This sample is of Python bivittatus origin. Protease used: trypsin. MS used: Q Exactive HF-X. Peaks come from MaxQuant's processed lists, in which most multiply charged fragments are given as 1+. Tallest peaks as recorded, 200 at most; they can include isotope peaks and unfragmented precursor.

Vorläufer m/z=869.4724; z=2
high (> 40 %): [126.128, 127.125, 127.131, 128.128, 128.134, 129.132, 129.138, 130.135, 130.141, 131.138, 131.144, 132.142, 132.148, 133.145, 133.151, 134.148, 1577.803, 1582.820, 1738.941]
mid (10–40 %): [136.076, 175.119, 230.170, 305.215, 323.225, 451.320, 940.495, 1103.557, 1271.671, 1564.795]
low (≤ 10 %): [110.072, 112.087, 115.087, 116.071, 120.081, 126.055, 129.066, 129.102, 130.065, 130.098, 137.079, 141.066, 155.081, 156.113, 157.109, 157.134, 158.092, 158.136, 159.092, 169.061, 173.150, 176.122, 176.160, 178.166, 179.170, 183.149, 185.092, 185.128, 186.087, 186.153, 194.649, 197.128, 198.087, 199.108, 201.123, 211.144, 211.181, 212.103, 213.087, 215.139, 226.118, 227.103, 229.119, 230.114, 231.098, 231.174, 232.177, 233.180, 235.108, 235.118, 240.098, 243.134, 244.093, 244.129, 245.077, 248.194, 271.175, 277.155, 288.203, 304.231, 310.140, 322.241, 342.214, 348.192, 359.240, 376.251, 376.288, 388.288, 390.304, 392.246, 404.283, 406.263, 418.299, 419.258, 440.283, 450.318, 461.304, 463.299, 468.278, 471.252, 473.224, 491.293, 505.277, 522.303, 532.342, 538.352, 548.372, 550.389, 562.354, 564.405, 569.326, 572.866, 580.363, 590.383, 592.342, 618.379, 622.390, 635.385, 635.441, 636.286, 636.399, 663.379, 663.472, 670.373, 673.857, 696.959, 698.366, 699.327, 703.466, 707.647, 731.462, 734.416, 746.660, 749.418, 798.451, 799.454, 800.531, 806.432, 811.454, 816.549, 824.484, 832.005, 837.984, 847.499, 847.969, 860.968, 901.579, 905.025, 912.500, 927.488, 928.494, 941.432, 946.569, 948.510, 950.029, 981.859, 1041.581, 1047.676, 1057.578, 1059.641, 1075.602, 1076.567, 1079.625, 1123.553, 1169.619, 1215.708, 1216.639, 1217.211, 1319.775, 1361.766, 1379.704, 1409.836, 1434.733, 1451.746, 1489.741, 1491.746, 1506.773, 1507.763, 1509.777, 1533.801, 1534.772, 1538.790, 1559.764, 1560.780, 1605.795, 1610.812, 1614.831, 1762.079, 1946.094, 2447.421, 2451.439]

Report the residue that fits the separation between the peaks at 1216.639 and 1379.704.
The two peaks differ by 163.065; this matches tyrosine (Y), residue mass 163.063.

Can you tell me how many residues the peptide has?
Length: 11 residues.

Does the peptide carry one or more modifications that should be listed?
Yes, it is modified: a TMTpro tag on the N-terminus.

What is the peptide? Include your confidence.
#1 [TMTpro]-YTELEYIYALR, 99%

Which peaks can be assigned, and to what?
{"134.15": "reporter", "131.14": "reporter", "128.13": "reporter", "133.15": "reporter", "132.15": "reporter", "128.13": "reporter", "127.13": "reporter", "132.14": "reporter", "129.14": "reporter", "129.13": "reporter", "131.14": "reporter", "130.14": "reporter", "133.15": "reporter", "130.14": "reporter", "127.13": "reporter", "126.13": "reporter", "175.12": "y(1)", "940.50": "b(5)", "136.08": "immonium Y", "305.22": "cleaved tag", "1103.56": "b(6)", "468.28": "b(1)", "288.20": "y(2)", "698.37": "b(3)", "1216.64": "b(7)", "798.45": "y(6)", "440.28": "a(1)", "811.45": "b(4)", "1379.70": "b(8)", "1169.62": "y(9)", "271.18": "y(2)-NH3", "522.30": "y(4)", "158.09": "y(1)-NH3", "505.28": "y(4)-NH3", "569.33": "b(2)", "359.24": "y(3)", "112.09": "immonium R-NH3", "860.97": "p-NH3++", "137.08": "immonium Y isotope", "927.49": "y(7)", "176.12": "y(1) isotope", "912.50": "a(5)", "635.39": "y(5)", "342.21": "y(3)-NH3", "157.11": "y(1)-H2O", "670.37": "a(3)"}